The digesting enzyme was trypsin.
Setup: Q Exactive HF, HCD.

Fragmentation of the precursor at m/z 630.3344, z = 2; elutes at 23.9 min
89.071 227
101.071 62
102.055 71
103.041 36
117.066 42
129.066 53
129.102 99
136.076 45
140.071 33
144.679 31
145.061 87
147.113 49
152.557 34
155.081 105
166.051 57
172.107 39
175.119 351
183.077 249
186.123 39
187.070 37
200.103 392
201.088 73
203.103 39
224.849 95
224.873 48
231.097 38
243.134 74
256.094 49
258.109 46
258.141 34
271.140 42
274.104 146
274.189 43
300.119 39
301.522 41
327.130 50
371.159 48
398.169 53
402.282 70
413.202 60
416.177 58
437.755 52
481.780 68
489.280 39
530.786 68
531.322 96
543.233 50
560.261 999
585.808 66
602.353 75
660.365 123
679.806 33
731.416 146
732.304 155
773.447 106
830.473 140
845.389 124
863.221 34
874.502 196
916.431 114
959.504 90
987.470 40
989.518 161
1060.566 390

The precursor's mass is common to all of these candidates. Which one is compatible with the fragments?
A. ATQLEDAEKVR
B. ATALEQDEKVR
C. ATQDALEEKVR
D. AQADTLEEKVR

Choose D, AQADTLEEKVR. Matches among the b and y ions: 6 for A, 4 for B, 8 for C and 13 for D.

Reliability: 99%
Ion assignments:
101.071  immonium Q
102.055  immonium E
172.107  a2
175.119  y1
183.077  b2-17
200.103  b2
271.140  b3
274.189  y2
402.282  y3
416.177  int(QADT)
437.755  y7(2+)
530.786  y9(2+)
531.322  y4
585.808  y10-18(2+)
660.365  y5
773.447  y6
874.502  y7
989.518  y8
1060.566  y9